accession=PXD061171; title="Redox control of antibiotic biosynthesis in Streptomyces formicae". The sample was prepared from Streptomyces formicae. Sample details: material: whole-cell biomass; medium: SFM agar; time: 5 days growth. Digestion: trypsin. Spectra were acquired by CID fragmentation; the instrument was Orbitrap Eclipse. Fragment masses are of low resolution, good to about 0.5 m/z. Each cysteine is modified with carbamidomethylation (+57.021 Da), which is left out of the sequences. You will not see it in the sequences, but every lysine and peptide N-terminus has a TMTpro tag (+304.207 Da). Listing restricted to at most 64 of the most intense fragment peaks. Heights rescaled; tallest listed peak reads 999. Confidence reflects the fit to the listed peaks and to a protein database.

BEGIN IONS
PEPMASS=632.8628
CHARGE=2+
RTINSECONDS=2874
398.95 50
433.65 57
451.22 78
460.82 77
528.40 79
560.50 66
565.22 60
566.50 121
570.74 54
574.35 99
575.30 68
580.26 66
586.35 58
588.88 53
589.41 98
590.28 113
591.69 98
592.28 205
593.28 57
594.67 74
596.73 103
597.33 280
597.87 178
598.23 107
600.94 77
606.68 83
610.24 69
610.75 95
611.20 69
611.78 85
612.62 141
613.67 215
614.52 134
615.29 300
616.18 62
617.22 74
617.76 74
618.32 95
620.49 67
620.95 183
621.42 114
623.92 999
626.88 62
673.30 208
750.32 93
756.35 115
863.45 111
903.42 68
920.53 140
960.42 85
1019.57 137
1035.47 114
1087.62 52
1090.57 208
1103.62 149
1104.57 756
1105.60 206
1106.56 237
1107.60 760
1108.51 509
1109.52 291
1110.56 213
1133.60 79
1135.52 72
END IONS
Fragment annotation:
m/z 586.35: y_6+
m/z 673.30: y_7+ +S
m/z 903.42: y_9+ +TE
m/z 592.28: b_3+ +GTE
m/z 750.32: b_5+ +SA
m/z 863.45: b_6+ +L
m/z 920.53: b_7+ +G
m/z 1019.57: b_8+ +V
m/z 1090.57: b_9+ +A
m/z 574.35: b_3-H2O+
m/z 623.92: parent-H2O++
m/z 593.28: b_3+ isotope
Putative IDs:
* GTESALGVAR (confidence 0.99)
Mods: only the fixed ones
Formula: C47[13C]7H94N14[15N]2O18
Bonds covered: 8 of 9
Source protein: Signal transduction histidine-protein kinase/phosphatase MprB (KY5_5427, A0A291QG71)
Position in protein: 387-396
Protein's organism: Streptomyces formicae
Stretches of unproven order: T2-E3